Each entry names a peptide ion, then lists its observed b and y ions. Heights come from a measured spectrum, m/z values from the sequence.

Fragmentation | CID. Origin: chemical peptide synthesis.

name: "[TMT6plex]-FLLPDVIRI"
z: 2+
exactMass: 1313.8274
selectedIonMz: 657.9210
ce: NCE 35
peak_mz: [288.203,377.239,401.287,490.323,500.355,592.374,603.407,615.382,712.435,815.486,825.519,914.555,938.603,1027.639]
abundance: [10,160,10,240,939,280,470,10,320,999,180,170,220,80]
assignment: ["y2","b1","y3","b2","y4","b8(2+)","b3","y5","y6","b5","y7","b6","y8","b7"]

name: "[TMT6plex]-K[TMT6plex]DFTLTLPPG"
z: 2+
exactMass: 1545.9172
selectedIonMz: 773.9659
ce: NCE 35
peak_mz: [270.145,383.229,532.331,582.855,587.428,639.397,687.924,698.408,702.455,736.450,1063.655,1164.703,1277.787]
abundance: [300,10,30,230,10,999,290,30,40,40,20,60,829]
assignment: ["y3","y4","b5(2+)","b6(2+)","b1","b7(2+)","b8(2+)","y7","b2","b9(2+)","b5","b6","b7"]

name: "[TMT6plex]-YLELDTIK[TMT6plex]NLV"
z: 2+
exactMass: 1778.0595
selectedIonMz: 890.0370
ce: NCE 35
peak_mz: [393.234,506.318,572.861,635.360,702.471,717.934,748.444,774.956,815.555,831.498,863.471,916.603,964.519,1031.630,1077.603,1144.714,1273.756,1386.841]
abundance: [160,130,30,330,250,430,150,799,90,999,649,509,90,190,100,220,160,160]
assignment: ["b1","b2","y8(2+)","b3","y4","b8(2+)","b4","b9(2+)","y5","b10(2+)","b5","y6","b6","y7","b7","y8","y9","y10"]

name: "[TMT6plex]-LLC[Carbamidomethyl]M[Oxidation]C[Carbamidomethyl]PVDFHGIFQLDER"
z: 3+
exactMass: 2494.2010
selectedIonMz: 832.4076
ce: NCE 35
peak_mz: [304.162,343.254,419.188,456.338,460.745,489.256,532.273,557.786,616.369,631.320,660.331,688.833,738.367,759.859,763.404,786.894,788.370,807.400,844.912,866.909,918.446,920.484,923.435,940.427,977.505,982.475,1020.488,1039.017,1076.984,1096.531,1114.564,1119.556,1161.052,1234.583,1261.632,1376.659,1381.652,1518.710,1572.781]
abundance: [390,60,20,90,20,30,50,170,70,290,70,100,30,200,80,150,400,350,90,30,130,120,210,30,759,140,30,80,60,999,180,90,160,340,80,70,120,20,10]
assignment: ["y2","b1","y3","b2","y7(2+)","y8(2+)","y4","y9(2+)","b3","y10(2+)","y5","y11(2+)","y12(2+)","b10(2+)","b4","y13(2+)","b11(2+)","y6","b12(2+)","y14(2+)","b13(2+)","y7","b5","y15(2+)","y8","b14(2+)","b6","b15(2+)","y17(2+)","b16(2+)","y9","b7","b17(2+)","b8","y10","y11","b9","b10","y13"]

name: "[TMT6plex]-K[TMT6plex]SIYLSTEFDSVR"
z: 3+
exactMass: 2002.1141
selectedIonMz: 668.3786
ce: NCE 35
peak_mz: [274.187,294.218,337.734,361.219,376.682,394.276,475.807,476.246,532.349,575.865,587.428,608.796,623.315,626.389,674.460,690.911,752.357,764.445,787.544,821.958,853.405,865.474,915.008,940.437,950.608,1053.521,1063.692,1150.724,1216.584,1329.668,1416.701]
abundance: [10,50,180,589,20,450,539,240,579,350,40,30,260,100,20,300,100,80,60,999,150,250,30,350,50,140,30,10,180,20,30]
assignment: ["y2","b1(2+)","b2(2+)","y3","y6(2+)","b3(2+)","b4(2+)","y4","b5(2+)","b6(2+)","b1","y10(2+)","y5","b7(2+)","b2","b8(2+)","y6","b9(2+)","b3","b10(2+)","y7","b11(2+)","b12(2+)","y8","b4","y9","b5","b6","y10","y11","y12"]

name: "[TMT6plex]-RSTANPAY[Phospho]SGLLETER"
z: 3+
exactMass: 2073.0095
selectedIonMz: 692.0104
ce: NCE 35
peak_mz: [237.155,287.679,304.162,323.198,380.714,386.271,405.209,428.746,464.264,473.303,534.252,574.351,585.779,609.774,629.295,645.388,647.336,657.806,658.300,714.348,715.322,759.431,760.420,770.890,817.441,835.411,885.935,904.473,927.521,950.456,1147.503,1170.551,1218.540,1314.604,1315.593,1429.636]
abundance: [20,50,30,90,999,20,150,230,589,20,170,20,370,30,170,100,300,160,460,210,150,340,220,200,330,290,70,500,40,80,180,10,50,10,370,40]
assignment: ["b2(2+)","b3(2+)","y2","b4(2+)","y6(2+)","b1","y3","b6(2+)","b7(2+)","b2","y4","b3","b8(2+)","y10(2+)","b9(2+)","b4","y5","b10(2+)","y11(2+)","b11(2+)","y12(2+)","b5","y6","b12(2+)","y7","b13(2+)","b14(2+)","y8","b7","b15(2+)","y9","b8","y10","b10","y11","y12"]